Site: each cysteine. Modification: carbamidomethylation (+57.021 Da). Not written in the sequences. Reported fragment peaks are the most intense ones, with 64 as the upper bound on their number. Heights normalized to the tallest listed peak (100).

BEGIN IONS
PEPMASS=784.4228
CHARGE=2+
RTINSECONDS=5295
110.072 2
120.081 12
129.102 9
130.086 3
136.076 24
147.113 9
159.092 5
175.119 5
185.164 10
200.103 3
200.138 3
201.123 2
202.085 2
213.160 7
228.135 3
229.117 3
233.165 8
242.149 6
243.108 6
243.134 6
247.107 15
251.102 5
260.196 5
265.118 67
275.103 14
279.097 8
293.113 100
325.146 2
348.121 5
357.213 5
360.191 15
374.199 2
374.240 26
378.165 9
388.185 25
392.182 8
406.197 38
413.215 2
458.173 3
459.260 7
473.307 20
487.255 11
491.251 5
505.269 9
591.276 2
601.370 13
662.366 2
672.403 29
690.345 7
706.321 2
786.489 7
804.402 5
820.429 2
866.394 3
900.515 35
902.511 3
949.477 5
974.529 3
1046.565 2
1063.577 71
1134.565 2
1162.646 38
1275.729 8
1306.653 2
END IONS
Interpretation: EYIVYDIAQVNLK - 0.99
PTMs: none
Formula: C73H114N16O22
Theoretical neutral mass: 1566.8294 Da
Precursor error: +1.1 ppm
Share of listed intensity explained: 81%
Peak identities:
- y1, 147.11
- y2, 260.20
- y3, 374.24
- y4, 473.31
- y5, 601.37
- y6, 672.40
- y8, 900.52
- y9, 1063.58
- y10, 1162.65
- y11, 1275.73
- b2, 293.11
- b3, 406.20
- b4, 505.27
- y1-H2O, 129.10
- y1-NH3, 130.09
- y3-NH3, 357.21
- b2-H2O, 275.10
- b3-H2O, 388.19
- b4-H2O, 487.26
- a2, 265.12
- int IV-CO, 185.16
- int AQ, 200.10
- int QV-CO, 200.14
- int DI-CO, 201.12
- int IV, 213.16
- int QV, 228.14
- int DI, 229.12
- int YD-CO, 251.10
- int YD, 279.10
- int VYD, 378.17
- int YDI, 392.18
- int AQVN, 413.22
- int IVYD, 491.25
- immonium Y, 136.08

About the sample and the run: Sample organism: Homo sapiens. The sample: method: label-free. Fragmentation technique: HCD.